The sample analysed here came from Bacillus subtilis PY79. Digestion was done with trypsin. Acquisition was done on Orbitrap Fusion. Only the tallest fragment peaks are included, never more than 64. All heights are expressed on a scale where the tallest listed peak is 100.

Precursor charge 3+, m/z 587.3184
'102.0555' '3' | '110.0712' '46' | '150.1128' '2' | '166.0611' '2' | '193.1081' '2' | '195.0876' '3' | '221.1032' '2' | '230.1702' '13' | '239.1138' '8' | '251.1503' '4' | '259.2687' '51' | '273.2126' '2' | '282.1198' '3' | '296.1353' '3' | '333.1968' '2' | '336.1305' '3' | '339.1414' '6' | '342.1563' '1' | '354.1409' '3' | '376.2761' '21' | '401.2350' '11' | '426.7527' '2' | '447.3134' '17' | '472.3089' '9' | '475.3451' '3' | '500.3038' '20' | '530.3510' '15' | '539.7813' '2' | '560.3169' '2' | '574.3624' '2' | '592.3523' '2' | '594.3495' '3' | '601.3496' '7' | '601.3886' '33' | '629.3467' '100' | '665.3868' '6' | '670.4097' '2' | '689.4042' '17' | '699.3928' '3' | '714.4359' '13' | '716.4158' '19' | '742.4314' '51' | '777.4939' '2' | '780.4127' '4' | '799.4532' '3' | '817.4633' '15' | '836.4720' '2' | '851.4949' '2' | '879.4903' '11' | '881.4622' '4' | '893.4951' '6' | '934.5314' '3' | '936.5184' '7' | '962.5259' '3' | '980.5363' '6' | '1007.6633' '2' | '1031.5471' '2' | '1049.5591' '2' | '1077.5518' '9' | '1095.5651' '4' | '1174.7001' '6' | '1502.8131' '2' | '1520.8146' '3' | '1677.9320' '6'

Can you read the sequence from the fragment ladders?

From precursor m/z 587.3184 and charge 3+, the neutral mass comes to 1758.933 Da.

y series, C-terminal end first, starting from the mass of water plus a proton (19.018):
y1 376.2761: +357.2583 = K(+229.16)
y2 447.3134: +71.0373 = A
y3 594.3495: +147.0361 = M(+15.99)
y4 665.3868: +71.0373 = A
y5 780.4127: +115.0259 = maybe D
y6 881.4622: +101.0495 = T
Taking the last y ion from MH+ leaves 878.48 = an unassigned stretch

Series: b; read from: N-terminus; start: a proton (1.007):
b2 401.2350: +400.2277 = a gap that may be G + N, after taking off the terminal +229.16 (this step gives no order)
b3 500.3038: +99.0688 = V
b4 629.3467: +129.0429 = E
b5 742.4314: +113.0847 = L/I
b6 879.4903: +137.0589 = H
b7 980.5363: +101.0460 = T
b8 1095.5651: +115.0288 = maybe D

These singly charged ions give only part of the sequence: [400.2277 Da]VELHT[115.0288 Da]AM[+15.9949]AK[+229.1629]. Leu and Ile weigh the same, so both are written L.

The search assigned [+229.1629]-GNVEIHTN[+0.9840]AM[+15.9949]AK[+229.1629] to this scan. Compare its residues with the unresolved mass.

- [+229.1629]-GN: calculated 400.227, observed 400.2277
- N[+0.9840]: calculated 115.027, observed 115.0288
Total: 1758.934 Da calculated, 1758.933 Da from the precursor.

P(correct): 99%
Ion assignments: b(4) at 629.35 | b(5) at 742.43 | H immonium at 110.07 | y(4)-CH4SO at 601.39 | y(1) at 376.28 | b(3) at 500.30 | y(5)-CH4SO at 716.42 | y(2) at 447.31 | y(6)-CH4SO at 817.46 | y(3)-CH4SO at 530.35 | intact tag at 230.17 | a(5) at 714.44 | b(2) at 401.24 | b(6) at 879.49 | a(3) at 472.31 | b(8)-H2O at 1077.55 | internal HT at 239.11 | a(4) at 601.35 | y(4) at 665.39 | b(7) at 980.54 | b(8) at 1095.57 | y(5) at 780.41 | internal IH at 251.15 | y(6) at 881.46 | internal HTN[+0.9840]-H2O at 336.13 | y(3) at 594.35 | b(7)-H2O at 962.53 | internal HTN[+0.9840] at 354.14 | E immonium at 102.06 | internal HT-H2O at 221.10 | y(4)^2 at 333.20 | a(6) at 851.49